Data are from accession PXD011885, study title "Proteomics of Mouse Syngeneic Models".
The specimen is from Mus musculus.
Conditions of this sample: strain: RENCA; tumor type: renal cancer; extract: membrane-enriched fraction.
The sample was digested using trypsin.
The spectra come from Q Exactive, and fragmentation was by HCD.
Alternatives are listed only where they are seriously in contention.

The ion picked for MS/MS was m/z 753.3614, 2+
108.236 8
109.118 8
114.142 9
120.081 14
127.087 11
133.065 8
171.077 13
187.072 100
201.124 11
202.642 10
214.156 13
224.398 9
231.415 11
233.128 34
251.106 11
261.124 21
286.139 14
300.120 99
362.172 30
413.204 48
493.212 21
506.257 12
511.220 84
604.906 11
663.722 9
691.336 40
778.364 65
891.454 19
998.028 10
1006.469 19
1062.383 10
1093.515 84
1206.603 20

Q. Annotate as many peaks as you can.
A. 506.257 -> y6 | 691.336 -> y8 | 778.364 -> y9 | 891.454 -> y10 | 1093.515 -> y12 | 1206.603 -> y13 | 171.077 -> b2 | 300.120 -> b3 | 413.204 -> b4 | 201.124 -> y2-NH3 | 187.072 -> int(GE)

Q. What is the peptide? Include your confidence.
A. (+42.01)-AGEISDLSANSGGSAK
Estimated confidence: 0.99

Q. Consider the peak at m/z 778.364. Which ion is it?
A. m/z 778.364 is identified as y9, representing the last 9 residues (SANSGGSAK), charge 1+.

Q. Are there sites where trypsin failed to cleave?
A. No.